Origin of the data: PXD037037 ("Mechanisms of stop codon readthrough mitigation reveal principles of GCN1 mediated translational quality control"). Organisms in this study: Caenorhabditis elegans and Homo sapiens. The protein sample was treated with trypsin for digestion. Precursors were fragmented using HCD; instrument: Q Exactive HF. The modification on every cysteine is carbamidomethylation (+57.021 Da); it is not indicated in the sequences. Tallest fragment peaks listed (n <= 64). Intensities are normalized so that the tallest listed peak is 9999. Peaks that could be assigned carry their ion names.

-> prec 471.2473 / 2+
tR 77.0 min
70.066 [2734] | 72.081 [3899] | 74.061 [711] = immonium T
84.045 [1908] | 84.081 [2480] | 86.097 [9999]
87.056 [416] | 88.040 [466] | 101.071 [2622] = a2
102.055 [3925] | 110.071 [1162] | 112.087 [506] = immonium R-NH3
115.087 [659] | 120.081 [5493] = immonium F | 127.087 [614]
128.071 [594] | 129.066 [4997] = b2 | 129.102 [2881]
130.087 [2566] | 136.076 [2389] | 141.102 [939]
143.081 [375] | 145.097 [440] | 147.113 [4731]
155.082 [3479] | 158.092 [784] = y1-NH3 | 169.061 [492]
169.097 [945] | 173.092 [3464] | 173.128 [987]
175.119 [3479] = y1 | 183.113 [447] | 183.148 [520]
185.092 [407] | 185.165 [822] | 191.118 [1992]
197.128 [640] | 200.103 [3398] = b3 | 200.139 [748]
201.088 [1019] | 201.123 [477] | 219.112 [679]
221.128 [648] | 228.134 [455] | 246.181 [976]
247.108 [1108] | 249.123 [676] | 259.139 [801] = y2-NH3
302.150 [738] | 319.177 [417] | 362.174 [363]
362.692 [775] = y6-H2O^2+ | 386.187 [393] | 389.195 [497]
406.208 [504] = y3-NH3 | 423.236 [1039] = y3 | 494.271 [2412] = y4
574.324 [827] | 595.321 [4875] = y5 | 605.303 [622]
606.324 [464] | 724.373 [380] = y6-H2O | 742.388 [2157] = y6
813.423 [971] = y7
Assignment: GAAFTAFTR
Probability correct: 0.99
PTMs: none | Explained intensity: 34% | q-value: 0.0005 | Protein match: Peroxidase skpo-1 (skpo-1, Q20616) | Protein positions: 159-167 | Order not fixed by the main ion series: G1-A2, F7-T8